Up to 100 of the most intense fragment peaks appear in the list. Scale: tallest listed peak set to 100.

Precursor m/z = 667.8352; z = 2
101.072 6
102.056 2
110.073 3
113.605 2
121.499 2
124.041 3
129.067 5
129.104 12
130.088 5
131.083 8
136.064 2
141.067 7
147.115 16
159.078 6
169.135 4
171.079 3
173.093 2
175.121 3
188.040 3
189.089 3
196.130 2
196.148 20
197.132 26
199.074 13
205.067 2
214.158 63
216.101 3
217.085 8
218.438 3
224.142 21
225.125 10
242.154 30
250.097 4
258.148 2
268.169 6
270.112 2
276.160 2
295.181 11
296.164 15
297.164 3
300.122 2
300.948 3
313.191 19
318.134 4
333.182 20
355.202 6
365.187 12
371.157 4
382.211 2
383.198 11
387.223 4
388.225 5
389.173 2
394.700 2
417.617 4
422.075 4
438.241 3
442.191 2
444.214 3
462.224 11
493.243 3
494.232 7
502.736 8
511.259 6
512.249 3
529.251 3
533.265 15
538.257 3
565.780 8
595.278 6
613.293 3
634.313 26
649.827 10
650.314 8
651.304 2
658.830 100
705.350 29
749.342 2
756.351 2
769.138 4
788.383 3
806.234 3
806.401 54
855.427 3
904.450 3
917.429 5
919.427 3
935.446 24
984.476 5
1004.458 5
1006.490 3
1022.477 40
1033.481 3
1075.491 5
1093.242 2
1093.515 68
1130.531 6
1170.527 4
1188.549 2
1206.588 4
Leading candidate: QLASETATAEGEK
Estimated probability: 99%
PTMs: none | Elemental formula: C54H91N15O24 | Calculated monoisotopic mass: 1333.6361 Da | Explained intensity: 75% | Protein: NlpC/P60 family protein (RAK27_06755, A0AAW9JUT5) | Protein's organism: Carnobacterium maltaromaticum | Measured neutral mass: 1333.656 Da
Fragment ions: 658.83 is parent-18^2+, 1093.52 is y11, 214.16 is a2, 806.40 is y8, 1022.48 is y10, 242.15 is b2, 705.35 is y7, 634.31 is y6, 935.45 is y9, 224.14 is b2-18, 333.18 is y3, 313.19 is b3, 147.12 is y1, 296.16 is b3-17, 533.27 is y5, 199.07 is internal SE-18, 129.10 is y1-18, 383.20 is b4-17, 295.18 is b3-18, 462.22 is y4, 225.13 is b2-17, 217.09 is internal SE, 131.08 is internal AS-28, 502.74 is y10-18^2+, 141.07 is internal AS-18, 159.08 is internal AS, 101.07 is a1, 511.26 is b5-18, 917.43 is y9-18, 1004.46 is y10-18, 130.09 is y1-17, 984.48 is b10-18, 1206.59 is y12, 318.13 is internal SET, 788.38 is y8-18, 613.29 is b6-17, 538.26 is y11-18^2+, 855.43 is b9-18, 444.21 is y4-18, 189.09 is internal SE-28, 173.09 is internal TA, 1188.55 is b12, 389.17 is internal ASET, 382.21 is b4-18, 300.12 is internal SET-18, 276.16 is y2, 258.15 is y2-18, 394.70 is y8-18^2+, 102.06 is Imm-E

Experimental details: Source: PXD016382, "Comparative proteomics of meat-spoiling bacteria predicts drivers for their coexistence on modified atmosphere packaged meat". Recorded for this sample: material: bacterial cells; medium: meat simulation medium; time: exponential growth phase. Protease: trypsin. Setup: Q Exactive HF-X, HCD.